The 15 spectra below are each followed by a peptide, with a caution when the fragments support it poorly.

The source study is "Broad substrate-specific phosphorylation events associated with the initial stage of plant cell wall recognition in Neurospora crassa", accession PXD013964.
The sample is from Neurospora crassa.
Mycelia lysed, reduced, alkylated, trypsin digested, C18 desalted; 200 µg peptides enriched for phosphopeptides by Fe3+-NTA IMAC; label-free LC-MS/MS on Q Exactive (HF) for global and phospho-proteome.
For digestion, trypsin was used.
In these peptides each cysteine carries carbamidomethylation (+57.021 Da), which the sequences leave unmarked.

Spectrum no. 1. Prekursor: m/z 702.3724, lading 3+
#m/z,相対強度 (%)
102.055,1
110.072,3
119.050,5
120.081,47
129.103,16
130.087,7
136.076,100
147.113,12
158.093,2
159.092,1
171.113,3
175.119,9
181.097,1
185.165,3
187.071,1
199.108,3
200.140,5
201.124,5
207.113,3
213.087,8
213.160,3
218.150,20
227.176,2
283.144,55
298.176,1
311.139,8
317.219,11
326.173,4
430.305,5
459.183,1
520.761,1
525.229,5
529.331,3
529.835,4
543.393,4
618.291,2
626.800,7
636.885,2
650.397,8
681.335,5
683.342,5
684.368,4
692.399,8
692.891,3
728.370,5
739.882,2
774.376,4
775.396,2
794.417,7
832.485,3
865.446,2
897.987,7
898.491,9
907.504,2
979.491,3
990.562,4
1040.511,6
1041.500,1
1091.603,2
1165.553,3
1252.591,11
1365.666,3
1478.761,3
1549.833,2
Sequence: YFSGENAIRPTNPDILVAK (probable, 90%)
Mods: none
Calculated monoisotopic mass: 2104.0953 Da
Explained intensity: 71%
Measured neutral mass: 2104.095 Da
Assignments:
- 102.06: imm E
- 120.08: imm F
- 129.10: y1-H2O
- 130.09: y1-NH3
- 136.08: imm Y
- 147.11: y1
- 171.11: internal-VA
- 181.10: internal-PT-H2O
- 185.17: internal-LV-CO
- 187.07: internal-GE
- 199.11: internal-PT
- 200.14: y2-H2O
- 201.12: y2-NH3
- 213.09: internal-PD
- 213.16: internal-LV
- 218.15: y2
- 227.18: internal-IL
- 283.14: a2
- 311.14: b2
- 317.22: y3
- 326.17: internal-PDI
- 430.31: y4
- 525.23: internal-PTNPD
- 543.39: y5
- 897.99: y17++
- 898.49: y17++ iso1

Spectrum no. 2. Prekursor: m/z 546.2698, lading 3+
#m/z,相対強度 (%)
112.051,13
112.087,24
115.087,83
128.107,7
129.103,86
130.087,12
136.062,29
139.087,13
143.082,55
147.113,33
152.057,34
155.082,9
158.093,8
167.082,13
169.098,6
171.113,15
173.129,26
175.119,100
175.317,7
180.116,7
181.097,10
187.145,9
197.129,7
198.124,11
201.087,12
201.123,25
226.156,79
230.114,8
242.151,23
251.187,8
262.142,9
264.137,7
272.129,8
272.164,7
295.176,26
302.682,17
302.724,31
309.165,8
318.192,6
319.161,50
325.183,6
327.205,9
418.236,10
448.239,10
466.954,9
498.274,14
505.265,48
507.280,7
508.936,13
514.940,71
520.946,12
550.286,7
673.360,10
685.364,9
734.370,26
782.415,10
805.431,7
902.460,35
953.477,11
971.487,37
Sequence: AAVTPKS[Phospho]PATQSVGDK (probable, 85%); else AAVT[Phospho]PKSPATQSVGDK (unlikely, 15%)
The site of the modification is ambiguous.
Mods: phosphorylation on S7
Calculated monoisotopic mass: 1635.7869 Da
Explained intensity: 41%
Measured neutral mass: 1635.788 Da
Assignments (first sequence):
- 115.09: a2
- 129.10: y1-H2O
- 130.09: y1-NH3
- 143.08: b2
- 147.11: y1
- 242.15: b3
- 262.14: y2
- 272.16: internal-AVT
- 319.16: y3
- 325.18: b4-H2O
- 327.21: internal-TPK
- 418.24: y4
- 505.27: y5
- 550.29: y11-H3PO4++
- 734.37: y7
- 902.46: y9
- 971.49: y10-H3PO4

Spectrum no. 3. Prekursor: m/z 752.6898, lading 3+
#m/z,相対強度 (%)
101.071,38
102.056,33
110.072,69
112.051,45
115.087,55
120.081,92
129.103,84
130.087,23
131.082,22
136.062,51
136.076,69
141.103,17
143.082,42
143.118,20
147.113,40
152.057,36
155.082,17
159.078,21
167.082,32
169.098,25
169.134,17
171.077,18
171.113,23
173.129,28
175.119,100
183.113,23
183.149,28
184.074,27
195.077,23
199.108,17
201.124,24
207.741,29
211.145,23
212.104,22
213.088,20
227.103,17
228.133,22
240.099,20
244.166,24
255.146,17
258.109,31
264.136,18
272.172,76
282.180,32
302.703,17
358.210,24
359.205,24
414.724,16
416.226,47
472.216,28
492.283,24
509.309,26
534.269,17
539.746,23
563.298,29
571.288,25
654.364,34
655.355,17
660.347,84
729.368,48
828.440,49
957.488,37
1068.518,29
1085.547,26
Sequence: AAGGSTSVLETVQEVS[Phospho]PFGSPR (confident, 99%)
Mods: phosphorylation on S16
Calculated monoisotopic mass: 2255.0471 Da
Explained intensity: 38%
Measured neutral mass: 2255.048 Da
Assignments:
- 101.07: imm Q
- 102.06: imm E
- 115.09: a2
- 120.08: imm F
- 143.08: b2
- 175.12: y1
- 255.15: y2-NH3
- 272.17: y2
- 359.21: y3
- 414.72: y8-H3PO4++
- 416.23: y4
- 563.30: y5
- 660.35: y6
- 729.37: y7-H3PO4
- 828.44: y8-H3PO4
- 957.49: y9-H3PO4
- 1085.55: y10-H3PO4

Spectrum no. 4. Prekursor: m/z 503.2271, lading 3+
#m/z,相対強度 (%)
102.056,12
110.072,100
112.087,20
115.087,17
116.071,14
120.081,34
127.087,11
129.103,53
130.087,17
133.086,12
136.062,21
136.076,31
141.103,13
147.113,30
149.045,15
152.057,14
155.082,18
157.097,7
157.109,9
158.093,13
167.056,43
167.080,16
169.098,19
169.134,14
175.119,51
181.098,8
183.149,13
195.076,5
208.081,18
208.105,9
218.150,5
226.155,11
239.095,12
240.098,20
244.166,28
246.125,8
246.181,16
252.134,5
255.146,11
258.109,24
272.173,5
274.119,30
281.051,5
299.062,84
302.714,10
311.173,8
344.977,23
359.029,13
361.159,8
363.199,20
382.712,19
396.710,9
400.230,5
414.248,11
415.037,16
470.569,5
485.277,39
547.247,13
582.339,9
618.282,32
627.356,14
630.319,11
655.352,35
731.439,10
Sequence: RPGSLSGHAS[Phospho]DTSR (probable, 90%)
Mods: phosphorylation on S10
Calculated monoisotopic mass: 1506.6576 Da
Explained intensity: 26%
Measured neutral mass: 1506.659 Da
Assignments:
- 110.07: imm H
- 112.09: imm R-NH3
- 157.11: y1-H2O
- 158.09: y1-NH3
- 175.12: y1
- 363.20: y3
- 396.71: b8++
- 470.57: prec-H3PO4+++
- 547.25: y5-H3PO4
- 618.28: y6-H3PO4
- 627.36: a7
- 655.35: b7

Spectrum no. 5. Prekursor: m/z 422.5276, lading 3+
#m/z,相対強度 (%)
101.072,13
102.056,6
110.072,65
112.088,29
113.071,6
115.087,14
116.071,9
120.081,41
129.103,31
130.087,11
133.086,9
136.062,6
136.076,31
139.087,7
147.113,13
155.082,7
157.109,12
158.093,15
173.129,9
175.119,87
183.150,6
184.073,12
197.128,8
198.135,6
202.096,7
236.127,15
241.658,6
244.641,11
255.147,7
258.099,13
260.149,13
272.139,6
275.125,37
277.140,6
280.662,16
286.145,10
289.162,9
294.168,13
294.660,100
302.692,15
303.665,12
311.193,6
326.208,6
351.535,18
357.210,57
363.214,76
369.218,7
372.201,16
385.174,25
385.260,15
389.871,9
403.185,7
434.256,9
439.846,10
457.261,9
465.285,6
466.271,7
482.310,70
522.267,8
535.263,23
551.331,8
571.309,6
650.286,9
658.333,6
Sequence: RHS[Phospho]RS[Phospho]PPLR (confident, 99%)
Mods: phosphorylation on S3 and phosphorylation on S5
Calculated monoisotopic mass: 1264.5591 Da
Explained intensity: 30%
Measured neutral mass: 1264.561 Da
Assignments:
- 110.07: imm H
- 112.09: imm R-NH3
- 157.11: y1-H2O
- 158.09: y1-NH3
- 175.12: y1
- 241.66: y4++
- 260.15: b4-H3PO4++
- 277.14: b2-NH3
- 294.17: b2
- 385.26: y3
- 389.87: prec-H3PO4+++
- 465.29: y4-NH3
- 482.31: y4
- 551.33: y5-H3PO4

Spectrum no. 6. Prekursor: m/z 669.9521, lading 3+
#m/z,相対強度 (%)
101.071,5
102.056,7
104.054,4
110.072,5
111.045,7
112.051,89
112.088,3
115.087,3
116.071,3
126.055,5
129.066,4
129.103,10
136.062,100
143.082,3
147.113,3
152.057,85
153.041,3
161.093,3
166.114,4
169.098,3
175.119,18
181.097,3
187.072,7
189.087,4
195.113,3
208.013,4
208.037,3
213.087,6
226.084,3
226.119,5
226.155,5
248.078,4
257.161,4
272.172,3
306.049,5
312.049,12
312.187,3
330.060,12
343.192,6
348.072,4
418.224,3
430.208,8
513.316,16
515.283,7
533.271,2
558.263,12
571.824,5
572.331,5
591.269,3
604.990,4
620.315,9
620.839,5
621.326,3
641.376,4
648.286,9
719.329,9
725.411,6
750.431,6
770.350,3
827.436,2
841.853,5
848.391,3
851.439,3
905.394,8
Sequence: ARSDQPDES[Phospho]DGEQPQLR (probable, 90%)
Mods: phosphorylation on S9
Calculated monoisotopic mass: 2006.8331 Da
Explained intensity: 14%
Measured neutral mass: 2006.834 Da
Assignments:
- 101.07: imm Q
- 102.06: imm E
- 112.09: imm R-NH3
- 175.12: y1
- 257.16: y4++
- 430.21: b4
- 513.32: y4
- 558.26: b5
- 641.38: y5
- 770.35: b7
- 827.44: y7

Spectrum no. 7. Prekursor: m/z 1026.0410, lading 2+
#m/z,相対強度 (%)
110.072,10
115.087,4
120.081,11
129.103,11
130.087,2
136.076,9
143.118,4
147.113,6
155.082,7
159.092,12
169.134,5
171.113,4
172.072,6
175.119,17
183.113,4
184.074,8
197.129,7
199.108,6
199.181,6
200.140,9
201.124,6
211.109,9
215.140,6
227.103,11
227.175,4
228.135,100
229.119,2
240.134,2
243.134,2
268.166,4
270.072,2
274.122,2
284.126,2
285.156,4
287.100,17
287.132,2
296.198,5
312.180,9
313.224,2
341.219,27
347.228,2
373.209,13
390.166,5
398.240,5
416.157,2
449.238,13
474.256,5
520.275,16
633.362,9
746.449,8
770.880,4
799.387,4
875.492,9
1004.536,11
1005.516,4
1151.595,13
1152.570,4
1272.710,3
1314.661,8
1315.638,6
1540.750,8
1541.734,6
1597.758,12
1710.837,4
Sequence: INILGPEYFEELLAHHR (confident, 99%)
Mods: none
Calculated monoisotopic mass: 2050.0636 Da
Explained intensity: 71%
Measured neutral mass: 2050.067 Da
Assignments:
- 110.07: imm H
- 120.08: imm F
- 136.08: imm Y
- 143.12: internal-LG-CO
- 155.08: internal-GP
- 171.11: internal-LG
- 175.12: y1
- 199.11: internal-PE-CO
- 199.18: internal-IL-CO
- 200.14: a2
- 211.11: b2-NH3
- 215.14: internal-EL-CO
- 227.10: internal-PE
- 227.18: internal-IL
- 228.14: b2
- 243.13: internal-EL
- 268.17: internal-LGP
- 284.13: internal-GPE
- 312.18: y2
- 313.22: a3
- 341.22: b3
- 390.17: internal-PEY
- 398.24: internal-NILG
- 449.24: y3
- 520.28: y4
- 633.36: y5
- 746.45: y6
- 770.88: y12++
- 799.39: y13++
- 875.49: y7
- 1004.54: y8
- 1151.60: y9
- 1314.66: y10
- 1540.75: y12
- 1597.76: y13
- 1710.84: y14

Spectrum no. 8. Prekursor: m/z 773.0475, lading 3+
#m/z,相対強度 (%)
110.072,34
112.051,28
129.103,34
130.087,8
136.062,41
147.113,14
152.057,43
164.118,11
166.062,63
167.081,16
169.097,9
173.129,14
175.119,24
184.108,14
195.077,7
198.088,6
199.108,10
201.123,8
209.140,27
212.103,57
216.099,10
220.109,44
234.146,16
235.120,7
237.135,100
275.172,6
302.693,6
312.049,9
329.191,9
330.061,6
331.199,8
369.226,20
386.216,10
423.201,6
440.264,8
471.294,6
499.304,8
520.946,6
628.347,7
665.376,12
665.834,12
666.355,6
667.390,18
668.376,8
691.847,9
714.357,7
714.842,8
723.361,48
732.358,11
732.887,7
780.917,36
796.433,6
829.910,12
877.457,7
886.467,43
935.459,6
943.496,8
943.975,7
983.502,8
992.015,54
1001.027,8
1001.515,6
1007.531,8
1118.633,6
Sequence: VHPNPNPGATNPTTRPS[Phospho]IGPGR (possible, 55%); else VHPNPNPGATNPTT[Phospho]RPSIGPGR (unlikely, 15%); else VHPNPNPGATNPT[Phospho]TRPSIGPGR (unlikely, 10%); else VHPNPNPGAT[Phospho]NPTTRPSIGPGR (unlikely, 5%)
The site of the modification is ambiguous.
Measured neutral mass: 2316.121 Da
Assignments (first sequence):
- 110.07: imm H
- 175.12: y1
- 209.14: a2
- 212.10: internal-GPG
- 237.14: b2
- 329.19: y3
- 386.22: y4
- 423.20: internal-PNPN
- 499.30: y5
- 665.38: y7-H3PO4
- 780.92: y16-H3PO4++
- 829.91: y16++
- 886.47: y18-H3PO4++
- 935.46: y18++
- 943.50: y19-H3PO4++
- 992.02: y20-H3PO4++

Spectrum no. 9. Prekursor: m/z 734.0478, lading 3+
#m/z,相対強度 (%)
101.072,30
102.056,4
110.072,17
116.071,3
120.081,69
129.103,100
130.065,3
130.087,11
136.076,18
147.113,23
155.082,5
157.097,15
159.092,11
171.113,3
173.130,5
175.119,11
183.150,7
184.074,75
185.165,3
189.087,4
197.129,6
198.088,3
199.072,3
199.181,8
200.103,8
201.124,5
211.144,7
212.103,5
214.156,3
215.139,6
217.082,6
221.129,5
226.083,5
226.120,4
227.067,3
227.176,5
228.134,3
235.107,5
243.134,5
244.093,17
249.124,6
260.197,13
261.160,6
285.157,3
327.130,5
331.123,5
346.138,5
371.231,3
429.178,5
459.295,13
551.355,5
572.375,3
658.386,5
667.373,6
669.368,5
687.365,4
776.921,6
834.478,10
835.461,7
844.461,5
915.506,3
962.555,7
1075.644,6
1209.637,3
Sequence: GVQDTFSDQFLKDFIAQLK (confident, 99%)
Mods: none
Calculated monoisotopic mass: 2199.1212 Da
Explained intensity: 58%
Measured neutral mass: 2199.122 Da
Assignments:
- 101.07: imm Q
- 120.08: imm F
- 129.10: a2
- 130.09: y1-NH3
- 147.11: y1
- 157.10: b2
- 189.09: internal-DT-CO
- 199.07: internal-DT-H2O
- 200.10: internal-AQ
- 217.08: internal-DT
- 221.13: internal-TF-CO
- 228.13: internal-VQ
- 235.11: internal-FS
- 244.09: internal-QD
- 249.12: internal-TF
- 260.20: y2
- 261.16: internal-FL
- 285.16: b3
- 331.12: internal-SDQ
- 371.23: y3-NH3
- 459.30: y4
- 572.38: y5
- 667.37: y11-NH3++
- 776.92: y13++
- 834.48: y7
- 962.56: y8
- 1075.64: y9

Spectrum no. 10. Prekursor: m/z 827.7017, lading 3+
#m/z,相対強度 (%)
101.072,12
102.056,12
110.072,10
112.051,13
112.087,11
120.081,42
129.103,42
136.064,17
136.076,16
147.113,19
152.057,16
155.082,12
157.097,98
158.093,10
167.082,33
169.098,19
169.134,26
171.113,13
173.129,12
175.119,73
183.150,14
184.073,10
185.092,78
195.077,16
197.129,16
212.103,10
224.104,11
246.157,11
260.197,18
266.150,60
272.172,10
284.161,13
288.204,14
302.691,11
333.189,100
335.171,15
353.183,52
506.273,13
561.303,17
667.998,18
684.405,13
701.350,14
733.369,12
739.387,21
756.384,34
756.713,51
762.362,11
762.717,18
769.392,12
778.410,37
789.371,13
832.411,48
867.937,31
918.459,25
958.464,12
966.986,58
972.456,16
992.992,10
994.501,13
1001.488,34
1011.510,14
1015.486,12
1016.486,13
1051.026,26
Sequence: SPVS[Phospho]PTAGEFTFAPRQS[Phospho]LDSAR (probable, 85%); else S[Phospho]PVSPTAGEFTFAPRQS[Phospho]LDSAR (unlikely, 5%)
The site of the modification is ambiguous.
Mods: phosphorylation on S4 and phosphorylation on S17
Calculated monoisotopic mass: 2480.0774 Da
Explained intensity: 56%
Measured neutral mass: 2480.083 Da
Assignments (first sequence):
- 101.07: imm Q
- 102.06: imm E
- 112.09: imm R-NH3
- 120.08: imm F
- 157.10: a2
- 158.09: y1-NH3
- 167.08: b2-H2O
- 169.10: internal-AP
- 169.13: internal-PV-CO
- 175.12: y1
- 185.09: b2
- 197.13: internal-PV
- 246.16: y2
- 266.15: b3-H2O
- 284.16: b3
- 333.19: y3
- 353.18: b4-H3PO4
- 506.27: y9-H3PO4++
- 561.30: y5
- 739.39: y13-H3PO4++
- 832.41: y15-H3PO4++
- 867.94: y16-H3PO4++
- 918.46: y17-H3PO4++
- 966.99: y18-H3PO4++

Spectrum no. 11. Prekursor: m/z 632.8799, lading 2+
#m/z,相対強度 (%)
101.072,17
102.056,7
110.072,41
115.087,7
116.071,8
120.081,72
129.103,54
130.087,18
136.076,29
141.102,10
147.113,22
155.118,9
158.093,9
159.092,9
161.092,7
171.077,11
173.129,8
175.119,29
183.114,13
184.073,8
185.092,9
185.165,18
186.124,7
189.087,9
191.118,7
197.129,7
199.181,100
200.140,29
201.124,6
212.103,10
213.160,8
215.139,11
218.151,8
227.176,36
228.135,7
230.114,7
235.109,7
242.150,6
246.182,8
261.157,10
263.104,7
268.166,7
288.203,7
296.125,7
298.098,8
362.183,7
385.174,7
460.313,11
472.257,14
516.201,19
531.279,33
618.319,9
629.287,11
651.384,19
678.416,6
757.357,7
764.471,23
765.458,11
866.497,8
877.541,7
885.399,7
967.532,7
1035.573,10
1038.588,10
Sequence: LIATTSFATLVK (confident, 99%)
Mods: none
Calculated monoisotopic mass: 1263.7438 Da
Explained intensity: 38%
Measured neutral mass: 1263.745 Da
Assignments:
- 120.08: imm F
- 129.10: y1-H2O
- 130.09: y1-NH3
- 147.11: y1
- 199.18: a2
- 227.18: b2
- 246.18: y2
- 460.31: y4
- 678.42: y6
- 765.46: y7
- 866.50: y8
- 967.53: y9
- 1038.59: y10

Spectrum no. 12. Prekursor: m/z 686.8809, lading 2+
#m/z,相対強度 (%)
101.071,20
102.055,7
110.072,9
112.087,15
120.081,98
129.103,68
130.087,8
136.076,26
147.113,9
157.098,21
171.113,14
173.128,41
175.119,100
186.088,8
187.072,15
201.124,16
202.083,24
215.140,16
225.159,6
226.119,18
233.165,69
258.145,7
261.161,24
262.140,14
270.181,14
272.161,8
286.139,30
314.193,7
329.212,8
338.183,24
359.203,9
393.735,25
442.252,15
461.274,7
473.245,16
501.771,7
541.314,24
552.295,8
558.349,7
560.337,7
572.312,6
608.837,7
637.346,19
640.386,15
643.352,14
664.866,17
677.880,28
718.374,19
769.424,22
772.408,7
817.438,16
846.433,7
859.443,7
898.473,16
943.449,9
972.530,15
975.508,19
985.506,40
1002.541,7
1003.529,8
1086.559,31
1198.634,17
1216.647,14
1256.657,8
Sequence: VGLTSEEVVQRR (confident, 99%)
Mods: none
Calculated monoisotopic mass: 1371.7470 Da
Explained intensity: 48%
Measured neutral mass: 1371.747 Da
Assignments:
- 101.07: imm Q
- 102.06: imm E
- 112.09: imm R-NH3
- 129.10: a2
- 157.10: b2
- 171.11: internal-GL
- 175.12: y1
- 215.14: internal-LT
- 270.18: b3
- 272.16: internal-GLT
- 314.19: y2-NH3
- 393.74: y6++
- 442.25: y3-NH3
- 501.77: y8++
- 541.31: y4-NH3
- 552.30: y9++
- 558.35: y4
- 608.84: y10++
- 637.35: y11++
- 640.39: y5-NH3
- 677.88: prec-H2O++
- 769.42: y6-NH3
- 898.47: y7-NH3
- 985.51: y8-NH3
- 1002.54: y8
- 1086.56: y9-NH3
- 1198.63: b11
- 1216.65: y10
- 1256.66: y11-NH3

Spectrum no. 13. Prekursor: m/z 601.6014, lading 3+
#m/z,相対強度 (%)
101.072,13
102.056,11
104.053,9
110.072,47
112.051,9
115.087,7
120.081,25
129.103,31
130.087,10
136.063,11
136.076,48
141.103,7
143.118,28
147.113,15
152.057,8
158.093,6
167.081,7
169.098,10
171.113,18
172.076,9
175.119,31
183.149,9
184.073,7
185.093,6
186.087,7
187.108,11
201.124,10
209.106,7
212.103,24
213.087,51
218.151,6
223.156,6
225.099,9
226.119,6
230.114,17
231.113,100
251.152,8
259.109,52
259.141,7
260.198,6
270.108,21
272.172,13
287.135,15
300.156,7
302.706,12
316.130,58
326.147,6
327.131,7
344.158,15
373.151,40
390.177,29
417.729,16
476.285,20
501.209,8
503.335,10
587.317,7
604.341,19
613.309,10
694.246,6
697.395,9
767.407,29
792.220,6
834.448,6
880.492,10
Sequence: HSTSDDS[Phospho]LLYQSLTR (possible, 55%); else HSTS[Phospho]DDSLLYQSLTR (possible, 40%)
The site of the modification is ambiguous.
Measured neutral mass: 1801.782 Da
Assignments (first sequence):
- 101.07: imm Q
- 110.07: imm H
- 136.08: imm Y
- 158.09: y1-NH3
- 175.12: y1
- 225.10: b2
- 259.14: y2-NH3
- 326.15: b3
- 476.29: y4
- 587.32: y5-NH3
- 604.34: y5
- 767.41: y6
- 792.22: b7-H2O
- 880.49: y7

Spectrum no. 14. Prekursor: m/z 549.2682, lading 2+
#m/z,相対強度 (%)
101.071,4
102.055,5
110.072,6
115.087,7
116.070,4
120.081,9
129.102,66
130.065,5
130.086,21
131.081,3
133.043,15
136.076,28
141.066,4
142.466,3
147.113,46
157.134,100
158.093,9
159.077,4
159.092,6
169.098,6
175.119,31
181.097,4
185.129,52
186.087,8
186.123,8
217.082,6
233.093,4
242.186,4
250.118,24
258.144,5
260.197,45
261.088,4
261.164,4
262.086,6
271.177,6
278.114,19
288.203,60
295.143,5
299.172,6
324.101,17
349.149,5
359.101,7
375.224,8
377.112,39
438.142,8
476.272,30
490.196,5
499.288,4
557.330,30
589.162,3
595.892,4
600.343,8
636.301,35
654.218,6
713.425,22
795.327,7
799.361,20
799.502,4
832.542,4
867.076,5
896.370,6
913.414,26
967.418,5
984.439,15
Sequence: LANYCTDLK (confident, 99%)
Mods: only the fixed ones
Calculated monoisotopic mass: 1096.5223 Da
Explained intensity: 70%
Measured neutral mass: 1096.522 Da
Assignments:
- 129.10: y1-H2O
- 130.09: y1-NH3
- 133.04: imm C(cam)
- 136.08: imm Y
- 147.11: y1
- 157.13: a2
- 158.09: internal-AN-CO
- 185.13: b2
- 186.09: internal-AN
- 217.08: internal-TD
- 242.19: y2-H2O
- 250.12: internal-NY-CO
- 260.20: y2
- 262.09: internal-CT
- 271.18: a3
- 278.11: internal-NY
- 299.17: b3
- 324.10: internal-YC
- 349.15: internal-ANY
- 359.10: internal-CTD-H2O
- 375.22: y3
- 377.11: internal-CTD
- 438.14: internal-NYC
- 476.27: y4
- 490.20: internal-CTDL
- 636.30: y5
- 799.36: y6
- 913.41: y7
- 967.42: y8-NH3
- 984.44: y8

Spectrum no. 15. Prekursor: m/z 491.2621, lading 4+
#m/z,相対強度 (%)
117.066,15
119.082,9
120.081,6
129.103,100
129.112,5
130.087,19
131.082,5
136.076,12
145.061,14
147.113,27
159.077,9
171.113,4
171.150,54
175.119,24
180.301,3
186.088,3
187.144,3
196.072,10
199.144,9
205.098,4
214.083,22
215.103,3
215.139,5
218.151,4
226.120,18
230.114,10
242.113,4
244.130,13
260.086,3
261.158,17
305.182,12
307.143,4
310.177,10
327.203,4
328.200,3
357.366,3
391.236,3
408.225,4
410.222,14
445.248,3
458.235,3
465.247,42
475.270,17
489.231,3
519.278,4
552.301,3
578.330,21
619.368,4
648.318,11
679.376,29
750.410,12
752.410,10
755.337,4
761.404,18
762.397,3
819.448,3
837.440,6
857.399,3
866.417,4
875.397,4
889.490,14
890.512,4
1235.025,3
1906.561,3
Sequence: VVSGDKTGETVKLEVDSAK (probable, 90%)
Mods: none
Calculated monoisotopic mass: 1961.0317 Da
Explained intensity: 41%
Measured neutral mass: 1961.019 Da
Assignments:
- 129.10: y1-H2O
- 130.09: y1-NH3
- 147.11: y1
- 171.15: a2
- 199.14: b2
- 218.15: y2
- 226.12: internal-VSG-H2O
- 244.13: internal-VSG
- 260.09: internal-SGD
- 305.18: y3
- 519.28: y5
- 648.32: y6
- 761.40: y7